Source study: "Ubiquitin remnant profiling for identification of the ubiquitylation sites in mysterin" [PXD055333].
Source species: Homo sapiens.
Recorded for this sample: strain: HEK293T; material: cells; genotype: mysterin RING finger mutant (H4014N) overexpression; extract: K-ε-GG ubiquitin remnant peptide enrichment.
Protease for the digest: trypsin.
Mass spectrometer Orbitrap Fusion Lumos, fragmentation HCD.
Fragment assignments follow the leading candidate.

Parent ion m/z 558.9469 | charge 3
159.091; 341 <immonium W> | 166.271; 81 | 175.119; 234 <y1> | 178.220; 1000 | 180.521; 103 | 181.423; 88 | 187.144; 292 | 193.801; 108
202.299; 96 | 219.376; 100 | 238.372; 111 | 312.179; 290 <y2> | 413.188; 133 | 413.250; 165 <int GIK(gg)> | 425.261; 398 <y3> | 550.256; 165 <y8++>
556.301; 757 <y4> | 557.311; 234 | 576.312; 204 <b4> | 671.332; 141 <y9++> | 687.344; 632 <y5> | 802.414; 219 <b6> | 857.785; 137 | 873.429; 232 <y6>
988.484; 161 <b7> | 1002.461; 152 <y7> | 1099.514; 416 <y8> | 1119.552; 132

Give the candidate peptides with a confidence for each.
YGIK(gg)PEWMMIHR
Confidence: confident, 99%

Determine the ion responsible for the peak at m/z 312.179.
It is y2 at m/z 312.179: the last 2 residues (HR), charge 1+.

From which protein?
Chromodomain-helicase-DNA-binding protein 5 (CHD5, Q8TDI0), residues 585 to 596 (shared; other genes: 1).

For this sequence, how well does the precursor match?
The m/z should be 558.9463 in theory, so the error is +1.1 ppm.

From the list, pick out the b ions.
b4, b6 and b7.